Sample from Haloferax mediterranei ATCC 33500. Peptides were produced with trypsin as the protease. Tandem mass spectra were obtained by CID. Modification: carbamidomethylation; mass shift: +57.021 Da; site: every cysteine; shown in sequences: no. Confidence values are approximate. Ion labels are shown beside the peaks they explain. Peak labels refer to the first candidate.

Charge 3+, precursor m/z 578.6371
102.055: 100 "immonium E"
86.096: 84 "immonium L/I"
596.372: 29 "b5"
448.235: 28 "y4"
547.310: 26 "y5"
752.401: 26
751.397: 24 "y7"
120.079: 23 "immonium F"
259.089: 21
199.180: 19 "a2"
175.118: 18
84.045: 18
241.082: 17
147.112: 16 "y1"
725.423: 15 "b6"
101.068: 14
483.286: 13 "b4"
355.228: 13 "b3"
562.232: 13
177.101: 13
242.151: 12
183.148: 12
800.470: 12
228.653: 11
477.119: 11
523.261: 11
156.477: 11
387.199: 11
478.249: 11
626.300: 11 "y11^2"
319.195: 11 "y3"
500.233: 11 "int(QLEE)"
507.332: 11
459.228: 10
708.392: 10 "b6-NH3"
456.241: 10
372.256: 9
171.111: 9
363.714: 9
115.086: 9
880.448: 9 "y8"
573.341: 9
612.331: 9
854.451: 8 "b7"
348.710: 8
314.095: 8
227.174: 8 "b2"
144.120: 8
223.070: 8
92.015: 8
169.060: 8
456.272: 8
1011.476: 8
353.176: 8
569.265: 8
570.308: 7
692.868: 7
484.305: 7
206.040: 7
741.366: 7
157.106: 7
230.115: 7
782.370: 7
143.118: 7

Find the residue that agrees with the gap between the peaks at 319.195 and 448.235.
The spacing of 129.040 matches glutamate (E), whose residue mass is 129.043.

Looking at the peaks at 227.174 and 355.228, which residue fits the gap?
They sit 128.054 apart, and that matches glutamine (Q) (residue mass 128.059).

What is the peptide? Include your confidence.
LLQQLEEEGFVETAK
Confidence: 99%

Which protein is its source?
Small ribosomal subunit protein eS19 (rps19R, I3R5X7), residues 103 to 117.

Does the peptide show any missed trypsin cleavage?
No.

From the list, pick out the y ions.
y1, y3, y4, y5, y7, y8 and y11.